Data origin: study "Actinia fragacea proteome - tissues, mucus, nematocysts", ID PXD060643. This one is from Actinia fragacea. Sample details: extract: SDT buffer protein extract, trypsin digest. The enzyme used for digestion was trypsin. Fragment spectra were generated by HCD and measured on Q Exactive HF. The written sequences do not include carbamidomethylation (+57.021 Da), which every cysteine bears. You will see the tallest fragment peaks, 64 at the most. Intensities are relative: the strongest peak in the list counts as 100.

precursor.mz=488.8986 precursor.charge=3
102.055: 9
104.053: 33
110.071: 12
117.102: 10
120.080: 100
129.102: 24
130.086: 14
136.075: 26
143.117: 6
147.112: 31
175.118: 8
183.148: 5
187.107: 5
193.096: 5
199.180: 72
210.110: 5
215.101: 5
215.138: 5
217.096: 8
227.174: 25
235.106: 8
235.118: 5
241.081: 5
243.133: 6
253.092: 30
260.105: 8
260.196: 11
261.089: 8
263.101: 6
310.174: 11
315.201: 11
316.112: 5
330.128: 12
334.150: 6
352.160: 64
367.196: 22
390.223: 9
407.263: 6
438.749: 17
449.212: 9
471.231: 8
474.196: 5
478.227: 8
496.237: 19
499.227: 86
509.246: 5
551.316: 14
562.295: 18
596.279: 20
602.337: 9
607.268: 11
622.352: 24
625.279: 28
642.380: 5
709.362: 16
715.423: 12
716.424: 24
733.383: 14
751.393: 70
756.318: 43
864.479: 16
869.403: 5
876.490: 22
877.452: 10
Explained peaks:
147.112 y1
310.174 y2
367.196 y3
496.237 y4
625.279 y5
756.318 y6
869.403 y7
253.092 b2
352.160 b3
499.227 b4
596.279 b5
709.362 b6
129.102 y1-18
130.086 y1-17
478.227 y4-18
607.268 y5-18
334.150 b3-18
471.231 a4
261.089 ME internal
316.112 EEG internal
102.055 Imm-E
104.053 Imm-M
110.071 Imm-H
120.080 Imm-F
136.075 Imm-Y
Peptide: DHVFPLMEEGYK
Probability correct: 99%
Formula: C67H97N15O20S | Precursor mass error: -1.0 ppm | Intensity explained: 55% | Order not fixed by the main ion series: D1-H2